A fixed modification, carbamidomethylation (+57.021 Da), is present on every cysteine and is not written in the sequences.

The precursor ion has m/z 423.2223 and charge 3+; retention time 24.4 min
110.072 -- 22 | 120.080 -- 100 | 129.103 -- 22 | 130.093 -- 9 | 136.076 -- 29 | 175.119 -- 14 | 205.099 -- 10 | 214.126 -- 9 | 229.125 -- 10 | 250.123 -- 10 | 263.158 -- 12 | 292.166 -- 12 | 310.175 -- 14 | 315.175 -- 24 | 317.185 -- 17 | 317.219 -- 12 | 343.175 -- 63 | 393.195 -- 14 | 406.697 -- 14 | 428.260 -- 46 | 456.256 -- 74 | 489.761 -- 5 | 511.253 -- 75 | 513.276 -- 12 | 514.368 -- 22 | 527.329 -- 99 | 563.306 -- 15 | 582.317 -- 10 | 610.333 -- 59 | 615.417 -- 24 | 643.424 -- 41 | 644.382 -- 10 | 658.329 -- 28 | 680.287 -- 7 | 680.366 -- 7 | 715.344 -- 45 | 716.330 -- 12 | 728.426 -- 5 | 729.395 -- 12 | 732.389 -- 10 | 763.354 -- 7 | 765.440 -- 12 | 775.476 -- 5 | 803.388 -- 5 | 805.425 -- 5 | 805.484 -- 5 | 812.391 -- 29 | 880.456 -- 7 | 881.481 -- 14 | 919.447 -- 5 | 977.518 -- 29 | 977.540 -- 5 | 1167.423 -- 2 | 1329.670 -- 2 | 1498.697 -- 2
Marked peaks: 310.18 = y2+ +YK, 511.25 = y4+ +SN, 658.33 = y5+ +F, 715.34 = y6+ +G, 812.39 = y7+ +P, 406.70 = y7++, 214.13 = b2+ +GR, 343.18 = b3+ +E, 456.26 = b4+ +L, 610.33 = b6+ +PG, 129.10 = y1-H2O+, 292.17 = y2-H2O+, 315.18 = a3+, 428.26 = a4+, 205.10 = int GF, 120.08 = immonium F, 136.08 = immonium Y
Hits:
- GRELPGFSNYK | 0.90
Chemical formula: C57H86N16O17
Calculated mass: 1266.6357 Da
Precursor mass error: +7.4 ppm
Matched intensity: 56%
Bonds covered: 7 of 10
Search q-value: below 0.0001

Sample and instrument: The sample was sourced from Cyprinus carpio. The sample: material: skin mucus; treatment: Ichthyophthirius multifiliis exposure by cohabitation; time: 9 days post-exposure; group: exposed 9 days. The enzyme used for digestion was trypsin. Spectrometer: TripleTOF 5600.